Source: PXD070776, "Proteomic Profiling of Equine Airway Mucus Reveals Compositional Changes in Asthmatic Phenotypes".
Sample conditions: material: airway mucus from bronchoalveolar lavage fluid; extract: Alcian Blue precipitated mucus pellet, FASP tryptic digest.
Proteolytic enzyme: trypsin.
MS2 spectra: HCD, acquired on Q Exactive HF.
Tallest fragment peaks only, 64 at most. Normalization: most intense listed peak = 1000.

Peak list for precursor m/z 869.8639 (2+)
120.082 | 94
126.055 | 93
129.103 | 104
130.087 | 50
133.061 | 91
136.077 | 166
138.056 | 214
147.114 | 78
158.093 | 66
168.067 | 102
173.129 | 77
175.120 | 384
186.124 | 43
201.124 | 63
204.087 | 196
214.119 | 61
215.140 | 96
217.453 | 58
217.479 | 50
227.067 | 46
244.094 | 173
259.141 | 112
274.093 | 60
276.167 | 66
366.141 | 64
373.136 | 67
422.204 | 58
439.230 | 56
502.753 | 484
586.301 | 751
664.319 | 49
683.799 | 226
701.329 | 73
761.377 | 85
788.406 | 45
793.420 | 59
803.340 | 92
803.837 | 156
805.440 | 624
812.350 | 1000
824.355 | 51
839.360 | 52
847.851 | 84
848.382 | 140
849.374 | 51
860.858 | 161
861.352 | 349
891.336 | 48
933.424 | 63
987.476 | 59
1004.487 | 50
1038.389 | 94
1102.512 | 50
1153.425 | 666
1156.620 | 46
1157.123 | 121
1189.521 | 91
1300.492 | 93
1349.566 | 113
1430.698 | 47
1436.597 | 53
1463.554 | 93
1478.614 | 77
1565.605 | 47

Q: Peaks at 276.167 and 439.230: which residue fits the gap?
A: Spacing 163.063 -> tyrosine (Y), residue mass 163.063.

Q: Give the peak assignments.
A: 175.120 = y1, 276.167 = y2, 439.230 = y3, 586.301 = y4, 701.329 = y5, 1004.487 = y7, 502.753 = y7++, 683.799 = y10++, 812.350 = y12++, 244.094 = b2, 373.136 = b3, 891.336 = b7, 1038.389 = b8, 1153.425 = b9, 1300.492 = b10, 1463.554 = b11, 158.093 = y1-NH3, 259.141 = y2-NH3, 422.204 = y3-NH3, 987.476 = y7-NH3, 1102.512 = y8-NH3, 1189.521 = y9-NH3, 1349.566 = y10-NH3, 1478.614 = y11-NH3, 803.340 = y12-H2O++, 803.837 = y12-NH3++, 227.067 = b2-NH3, 860.858 = prec-H2O++, 861.352 = prec-NH3++, 120.082 = imm. F, 136.077 = imm. Y

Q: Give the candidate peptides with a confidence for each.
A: {"DQEC[Carbamidomethyl]SDRFDFYTR": 0.99}

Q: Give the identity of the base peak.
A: m/z 812.350 corresponds to y12++, i.e. the last 12 residues (QECSDRFDFYTR), charge 2+.

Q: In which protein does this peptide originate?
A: Cathepsin G (CTSG, A0A5F5PKL6), residues 169 to 181.